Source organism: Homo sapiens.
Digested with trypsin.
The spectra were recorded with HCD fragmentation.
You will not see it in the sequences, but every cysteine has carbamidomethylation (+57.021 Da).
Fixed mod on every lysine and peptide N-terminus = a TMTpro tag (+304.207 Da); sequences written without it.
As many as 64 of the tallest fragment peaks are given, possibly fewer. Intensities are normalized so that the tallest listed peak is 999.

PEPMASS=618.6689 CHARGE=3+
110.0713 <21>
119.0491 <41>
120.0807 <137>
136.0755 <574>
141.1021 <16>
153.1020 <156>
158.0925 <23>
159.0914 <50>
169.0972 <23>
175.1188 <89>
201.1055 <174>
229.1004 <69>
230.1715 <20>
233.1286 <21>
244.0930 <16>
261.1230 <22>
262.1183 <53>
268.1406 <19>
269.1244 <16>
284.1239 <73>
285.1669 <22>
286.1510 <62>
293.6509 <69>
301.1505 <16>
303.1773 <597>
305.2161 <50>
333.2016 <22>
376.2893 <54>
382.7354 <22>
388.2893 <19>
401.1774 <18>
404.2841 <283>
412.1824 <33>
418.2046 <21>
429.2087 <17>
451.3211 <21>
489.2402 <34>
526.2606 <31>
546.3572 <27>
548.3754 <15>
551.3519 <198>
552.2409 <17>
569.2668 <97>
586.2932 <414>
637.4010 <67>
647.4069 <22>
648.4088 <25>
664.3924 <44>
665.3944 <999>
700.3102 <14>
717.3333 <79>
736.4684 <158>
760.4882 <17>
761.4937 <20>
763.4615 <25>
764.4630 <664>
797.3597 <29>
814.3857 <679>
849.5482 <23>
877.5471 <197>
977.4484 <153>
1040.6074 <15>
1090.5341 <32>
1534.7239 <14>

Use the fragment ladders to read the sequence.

A precursor at m/z 618.6689 with charge 3+ means a neutral mass of 1852.985 Da.

y ions, from the C-terminus, starting at water plus a proton (19.018):
y1 175.1188: +156.1010 = R
y2 303.1773: +128.0585 = Q
y3 418.2046: +115.0273 = D
y4 489.2402: +71.0356 = A
y5 586.2932: +97.0530 = P
y6 717.3333: +131.0401 = M
y7 814.3857: +97.0524 = P
y8 977.4484: +163.0627 = Y
y9 1090.5341: +113.0857 = L/I
From the end of the y ladder to the whole peptide (MH+): 763.46 = a stretch that the mass alone does not identify

The b series goes from the N-terminus, and its starting value is a proton (1.007):
b1 404.2841: +403.2768 = V with the terminal +304.21
b2 551.3519: +147.0678 = F
b3 665.3944: +114.0425 = N
b4 764.4630: +99.0686 = V
b5 877.5471: +113.0841 = L/I
b6 1040.6074: +163.0603 = Y

matched_peptide = VFNVLYPMPADQR; calculated_mass = 1852.983 Da. The steps do not tell L from I, so the letters chosen there are not shown by the ladders.

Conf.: 99%
Assigned peaks: [(120.0807, "Imm-F"), (136.0755, "Imm-Y"), (141.1021, "PA-CO internal"), (158.0925, "y1-NH3"), (169.0972, "PA internal"), (175.1188, "y1"), (201.1055, "PM-CO internal"), (229.1004, "PM internal"), (233.1286, "YP-CO internal"), (244.0930, "DQ internal"), (261.1230, "YP internal"), (262.1183, "FN internal"), (284.1239, "PAD internal"), (285.1669, "y2-H2O"), (286.1510, "y2-NH3"), (293.6509, "y5^2"), (303.1773, "y2"), (305.2161, "cleaved tag"), (376.2893, "a1"), (401.1774, "y3-NH3"), (404.2841, "b1"), (412.1824, "PADQ internal"), (418.2046, "y3"), (489.2402, "y4"), (551.3519, "b2"), (569.2668, "y5-NH3"), (586.2932, "y5"), (637.4010, "a3"), (665.3944, "b3"), (700.3102, "y6-NH3"), (717.3333, "y6"), (736.4684, "a4"), (764.4630, "b4"), (797.3597, "y7-NH3"), (814.3857, "y7"), (849.5482, "a5"), (877.5471, "b5"), (977.4484, "y8"), (1040.6074, "b6"), (1090.5341, "y9")]